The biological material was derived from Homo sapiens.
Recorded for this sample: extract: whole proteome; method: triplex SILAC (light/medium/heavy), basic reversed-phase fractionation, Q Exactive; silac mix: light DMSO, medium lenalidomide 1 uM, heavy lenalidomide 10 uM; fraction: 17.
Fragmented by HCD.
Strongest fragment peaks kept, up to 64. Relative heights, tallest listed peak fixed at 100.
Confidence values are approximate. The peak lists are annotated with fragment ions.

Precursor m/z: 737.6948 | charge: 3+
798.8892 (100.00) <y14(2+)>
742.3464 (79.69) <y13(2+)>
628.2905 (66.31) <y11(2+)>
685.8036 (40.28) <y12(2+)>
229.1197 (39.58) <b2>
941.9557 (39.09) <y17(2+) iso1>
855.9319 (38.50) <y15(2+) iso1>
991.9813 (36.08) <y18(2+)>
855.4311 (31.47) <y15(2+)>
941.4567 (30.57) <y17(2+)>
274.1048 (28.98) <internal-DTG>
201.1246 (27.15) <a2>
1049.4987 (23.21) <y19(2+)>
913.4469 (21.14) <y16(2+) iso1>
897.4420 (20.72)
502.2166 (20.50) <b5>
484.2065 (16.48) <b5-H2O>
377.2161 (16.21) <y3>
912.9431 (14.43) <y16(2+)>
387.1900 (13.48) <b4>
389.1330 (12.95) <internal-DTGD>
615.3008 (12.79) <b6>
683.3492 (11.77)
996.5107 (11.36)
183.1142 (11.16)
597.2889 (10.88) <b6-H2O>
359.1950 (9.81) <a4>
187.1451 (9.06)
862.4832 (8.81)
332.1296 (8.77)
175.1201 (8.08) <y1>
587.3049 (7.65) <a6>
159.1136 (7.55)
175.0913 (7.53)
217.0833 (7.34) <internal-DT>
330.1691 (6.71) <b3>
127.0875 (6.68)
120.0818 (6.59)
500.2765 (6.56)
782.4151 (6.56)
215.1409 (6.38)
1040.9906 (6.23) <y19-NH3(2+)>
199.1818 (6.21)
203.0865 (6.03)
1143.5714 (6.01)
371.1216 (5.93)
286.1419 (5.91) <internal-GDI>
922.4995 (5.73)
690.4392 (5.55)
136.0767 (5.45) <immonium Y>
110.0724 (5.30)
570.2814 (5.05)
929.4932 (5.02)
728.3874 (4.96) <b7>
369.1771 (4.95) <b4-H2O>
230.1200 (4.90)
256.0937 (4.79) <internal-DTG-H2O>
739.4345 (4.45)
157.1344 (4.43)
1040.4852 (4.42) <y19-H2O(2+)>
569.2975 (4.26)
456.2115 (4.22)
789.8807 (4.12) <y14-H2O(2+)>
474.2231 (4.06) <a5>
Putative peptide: LDTGDIIIDGGNSEYRDTTR
Certainty: very high
Next best: nothing close
Elemental formula: C91H147N27O37
Calculated mass: 2210.0451 Da
Bond coverage: 11 of 19
Organism: Homo sapiens